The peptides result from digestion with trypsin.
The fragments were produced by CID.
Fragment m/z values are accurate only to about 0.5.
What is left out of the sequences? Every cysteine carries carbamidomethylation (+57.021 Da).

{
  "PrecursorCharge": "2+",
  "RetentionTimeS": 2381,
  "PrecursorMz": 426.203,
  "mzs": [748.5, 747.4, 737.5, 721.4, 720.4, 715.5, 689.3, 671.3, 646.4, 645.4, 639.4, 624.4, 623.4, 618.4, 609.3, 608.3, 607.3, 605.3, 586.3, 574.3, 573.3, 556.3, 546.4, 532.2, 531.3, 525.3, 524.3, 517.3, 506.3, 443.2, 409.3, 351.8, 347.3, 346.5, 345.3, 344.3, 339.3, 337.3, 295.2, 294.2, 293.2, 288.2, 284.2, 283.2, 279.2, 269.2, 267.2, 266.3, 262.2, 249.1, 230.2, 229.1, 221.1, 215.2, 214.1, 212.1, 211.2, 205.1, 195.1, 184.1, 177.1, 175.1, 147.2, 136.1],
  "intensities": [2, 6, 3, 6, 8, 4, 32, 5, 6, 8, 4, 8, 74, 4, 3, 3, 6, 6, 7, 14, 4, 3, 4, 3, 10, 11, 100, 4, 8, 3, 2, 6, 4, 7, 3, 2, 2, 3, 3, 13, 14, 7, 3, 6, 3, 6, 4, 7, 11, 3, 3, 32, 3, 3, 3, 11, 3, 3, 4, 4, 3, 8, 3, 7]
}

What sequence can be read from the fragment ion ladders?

The precursor is at m/z 426.203, its charge is 2+, and its neutral mass is 850.391 Da.

y series, C-terminal end first, starting from the mass of water plus a proton (19.018):
y1 175.1: +156.1 = R
y2 262.2: +87.1 = S
y3 409.3: +147.1 = F
y4 524.3: +115.0 = D
y5 623.4: +99.1 = V
Last y ion to MH+: 228.0 = possibly D + L/I, or E + V, or M + P, or N + N (order not shown)

b ladder as read from the N-terminus, with a proton (1.007) as the base:
b2 229.1: +228.1 = possibly D + L/I, or E + V, or M + P, or N + N (order not shown)
b4 443.2: +214.1 = possibly D + V, or L/I + T (order not shown)
Subtract the last b ion from the whole peptide (MH+, less water): 390.2 = an open gap

That gives [228.1]VDFSR; these steps do not settle the rest.

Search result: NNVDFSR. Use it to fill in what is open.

228.1: NN, 228.086 by calculation
Whole peptide: calculated 850.393 Da, measured 850.391.

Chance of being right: 99%
Fragment ions: y1+ 175.1, y2+ 262.2, y3+ 409.3, y4+ 524.3, y5+ 623.4, b2+ 229.1, b4+ 443.2, y4-H2O+ 506.3, y5-H2O+ 605.3, y6-NH3+ 720.4, b2-H2O+ 211.2, b2-NH3+ 212.1, b5-NH3+ 573.3, y4+ iso1 525.3, y5+ iso1 624.4